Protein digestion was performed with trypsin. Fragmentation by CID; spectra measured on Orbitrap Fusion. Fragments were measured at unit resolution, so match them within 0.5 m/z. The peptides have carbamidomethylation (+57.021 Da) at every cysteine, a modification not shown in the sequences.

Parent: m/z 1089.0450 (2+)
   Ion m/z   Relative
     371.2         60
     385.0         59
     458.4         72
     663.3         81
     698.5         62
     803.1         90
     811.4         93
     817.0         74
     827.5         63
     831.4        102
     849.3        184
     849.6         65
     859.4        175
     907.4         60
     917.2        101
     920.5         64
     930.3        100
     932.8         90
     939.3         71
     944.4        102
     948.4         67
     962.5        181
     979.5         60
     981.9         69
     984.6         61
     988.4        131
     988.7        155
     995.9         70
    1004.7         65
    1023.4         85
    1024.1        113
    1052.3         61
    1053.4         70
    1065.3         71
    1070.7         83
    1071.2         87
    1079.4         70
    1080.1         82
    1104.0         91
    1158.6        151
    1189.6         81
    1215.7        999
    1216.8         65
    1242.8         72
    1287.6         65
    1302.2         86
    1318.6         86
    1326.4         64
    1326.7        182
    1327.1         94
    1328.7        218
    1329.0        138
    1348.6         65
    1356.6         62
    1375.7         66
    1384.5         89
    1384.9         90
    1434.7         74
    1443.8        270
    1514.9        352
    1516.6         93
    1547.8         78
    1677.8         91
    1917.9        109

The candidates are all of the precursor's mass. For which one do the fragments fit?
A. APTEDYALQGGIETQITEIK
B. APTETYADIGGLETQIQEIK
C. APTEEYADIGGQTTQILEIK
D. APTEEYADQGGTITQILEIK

B - APTETYADIGGLETQIQEIK. How many b and y ions match? 5 for A, 17 for B, 5 for C and 4 for D.

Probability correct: 0.99
Fragment ions:
859.4: y7
988.7: y8
1158.6: y10
1215.7: y11
1328.7: y12
1443.8: y13
1514.9: y14
1677.8: y15
1053.4: y19^2
663.3: b6
849.3: b8
962.5: b9
1189.6: b12
1318.6: b13
1547.8: b15
1917.9: b18
831.4: b8-18
944.4: b9-18
1080.1: prec-18^2
1216.8: y11 isotope